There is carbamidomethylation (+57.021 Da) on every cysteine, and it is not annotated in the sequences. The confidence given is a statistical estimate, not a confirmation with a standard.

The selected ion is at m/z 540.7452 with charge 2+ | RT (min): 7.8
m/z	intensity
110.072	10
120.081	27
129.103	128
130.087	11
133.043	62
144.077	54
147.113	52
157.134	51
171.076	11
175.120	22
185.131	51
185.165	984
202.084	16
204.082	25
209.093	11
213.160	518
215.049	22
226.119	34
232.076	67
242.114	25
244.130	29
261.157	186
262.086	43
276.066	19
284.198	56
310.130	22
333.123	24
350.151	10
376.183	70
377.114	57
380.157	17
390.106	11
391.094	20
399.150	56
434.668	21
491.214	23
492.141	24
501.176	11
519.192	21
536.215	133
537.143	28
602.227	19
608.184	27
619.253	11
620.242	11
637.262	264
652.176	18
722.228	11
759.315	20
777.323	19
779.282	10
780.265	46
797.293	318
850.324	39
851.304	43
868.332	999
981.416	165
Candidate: VLACTCDNK
Certainty: 0.99
Close rivals: -
Modified residues: only the fixed ones | Calculated mass: 1079.4740 Da | Error: +1.7 ppm | Share of listed intensity explained: 92% | Bond coverage: 8 of 8 | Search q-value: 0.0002 | Organism: Plasmodium falciparum | Residues the ladder does not order: none
Annotation: {"147.11": "y1", "261.16": "y2", "376.18": "y3", "536.22": "y4", "637.26": "y5", "797.29": "y6", "399.15": "y6++", "868.33": "y7", "434.67": "y7++", "981.42": "y8", "491.21": "y8++", "213.16": "b2", "284.20": "b3", "129.10": "y1-H2O", "130.09": "y1-NH3", "244.13": "y2-NH3", "519.19": "y4-NH3", "619.25": "y5-H2O", "620.24": "y5-NH3", "310.13": "y5-H2O++", "779.28": "y6-H2O", "780.27": "y6-NH3", "850.32": "y7-H2O", "851.30": "y7-NH3", "185.17": "a2", "157.13": "int. LA-CO", "185.13": "int. LA", "204.08": "int. AC-CO", "232.08": "int. AC", "262.09": "int. CT", "276.07": "int. CD", "333.12": "int. ACT", "377.11": "int. TCD", "390.11": "int. CDN", "537.14": "int. CTCD", "133.04": "imm(C(cam))"}

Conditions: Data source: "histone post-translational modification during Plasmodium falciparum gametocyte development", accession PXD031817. Taxon: Plasmodium falciparum 3D7. Sample conditions: strain: 3D7; material: gametocytes; extract: acid-extracted histones, in-gel digest. Cleavage enzyme: trypsin. The instrument was Q Exactive Plus.